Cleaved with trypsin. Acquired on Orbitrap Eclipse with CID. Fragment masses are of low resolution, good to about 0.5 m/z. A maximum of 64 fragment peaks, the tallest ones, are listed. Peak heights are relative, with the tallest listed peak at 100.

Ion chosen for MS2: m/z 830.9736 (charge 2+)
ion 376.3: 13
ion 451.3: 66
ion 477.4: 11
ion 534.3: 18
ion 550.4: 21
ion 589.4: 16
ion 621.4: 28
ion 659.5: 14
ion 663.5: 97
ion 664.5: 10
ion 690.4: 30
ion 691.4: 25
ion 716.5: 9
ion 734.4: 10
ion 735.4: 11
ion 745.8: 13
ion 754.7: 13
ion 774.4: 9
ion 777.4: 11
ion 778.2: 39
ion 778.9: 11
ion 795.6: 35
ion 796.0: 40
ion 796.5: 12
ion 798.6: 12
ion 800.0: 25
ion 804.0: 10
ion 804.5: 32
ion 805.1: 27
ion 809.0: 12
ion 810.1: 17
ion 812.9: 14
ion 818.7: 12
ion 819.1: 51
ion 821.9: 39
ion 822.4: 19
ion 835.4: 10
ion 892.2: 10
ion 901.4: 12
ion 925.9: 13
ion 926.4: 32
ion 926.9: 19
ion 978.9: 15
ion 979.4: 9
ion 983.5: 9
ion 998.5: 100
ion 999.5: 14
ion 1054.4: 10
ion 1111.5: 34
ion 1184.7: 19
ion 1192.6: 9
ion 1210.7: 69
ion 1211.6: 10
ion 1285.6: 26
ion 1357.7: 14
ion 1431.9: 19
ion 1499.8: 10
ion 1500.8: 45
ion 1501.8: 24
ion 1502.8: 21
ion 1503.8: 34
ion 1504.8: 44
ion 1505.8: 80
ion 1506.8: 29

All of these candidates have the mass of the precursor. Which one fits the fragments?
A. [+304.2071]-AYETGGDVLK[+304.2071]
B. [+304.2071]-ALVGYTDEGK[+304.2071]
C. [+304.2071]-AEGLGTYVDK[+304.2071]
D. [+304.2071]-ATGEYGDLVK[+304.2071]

[+304.2071]-ATGEYGDLVK[+304.2071], listed as D. Match counts for b and y ions: 9 for A, 5 for B, 5 for C and 13 for D.

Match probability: 99%
Peak assignments:
998.5,y6 or b7
663.5,y3
1210.7,b9
451.3,y1
821.9,precursor-H2O²⁺
1111.5,b8
1285.6,y9
550.4,y2
1184.7,y8
534.3,b3
376.3,b1
477.4,b2
1211.6,b9+i
835.4,y5
664.5,y3+i
1192.6,b9-H2O